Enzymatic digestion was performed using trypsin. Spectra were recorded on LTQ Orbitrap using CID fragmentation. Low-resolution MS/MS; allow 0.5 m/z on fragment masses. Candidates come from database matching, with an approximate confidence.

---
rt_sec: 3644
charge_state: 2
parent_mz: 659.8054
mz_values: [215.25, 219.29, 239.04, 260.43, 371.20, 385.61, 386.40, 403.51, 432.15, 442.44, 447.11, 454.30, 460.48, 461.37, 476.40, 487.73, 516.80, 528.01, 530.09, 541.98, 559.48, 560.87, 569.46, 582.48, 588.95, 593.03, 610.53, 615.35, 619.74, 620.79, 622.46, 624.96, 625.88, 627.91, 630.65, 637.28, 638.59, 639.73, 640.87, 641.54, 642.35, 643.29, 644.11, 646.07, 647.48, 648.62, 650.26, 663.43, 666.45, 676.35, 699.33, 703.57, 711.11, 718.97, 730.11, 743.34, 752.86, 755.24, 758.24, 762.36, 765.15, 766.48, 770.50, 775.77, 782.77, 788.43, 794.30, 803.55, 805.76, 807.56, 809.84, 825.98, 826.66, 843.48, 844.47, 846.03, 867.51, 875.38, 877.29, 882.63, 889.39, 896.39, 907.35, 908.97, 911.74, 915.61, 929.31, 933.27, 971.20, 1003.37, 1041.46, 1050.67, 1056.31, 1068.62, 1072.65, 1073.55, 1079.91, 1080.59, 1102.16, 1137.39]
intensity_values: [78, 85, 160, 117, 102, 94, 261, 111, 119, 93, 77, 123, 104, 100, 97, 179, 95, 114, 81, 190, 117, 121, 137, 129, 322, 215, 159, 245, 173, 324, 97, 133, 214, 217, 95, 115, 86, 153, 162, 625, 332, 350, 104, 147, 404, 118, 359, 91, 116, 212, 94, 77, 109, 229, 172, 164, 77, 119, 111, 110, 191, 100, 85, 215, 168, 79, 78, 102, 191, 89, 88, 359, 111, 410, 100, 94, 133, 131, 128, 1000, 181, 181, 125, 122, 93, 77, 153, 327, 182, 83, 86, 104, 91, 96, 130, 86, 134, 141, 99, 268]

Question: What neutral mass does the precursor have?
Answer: From (m/z − 1.00728) × 2 we get 1317.596 Da.

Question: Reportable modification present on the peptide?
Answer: No modification to report.

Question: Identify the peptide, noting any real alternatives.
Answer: IFSGPSSEQFGY [0.99]

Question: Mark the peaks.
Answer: 239.04: y2, 643.29: y5, 644.11: y5 M+1, 676.35: b7, 730.11: y6, 788.43: b8-NH3, 915.61: b9-H2O, 933.27: b9, 971.20: y9, 1080.59: b10, 1137.39: b11

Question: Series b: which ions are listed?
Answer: b7, b9, b10 and b11.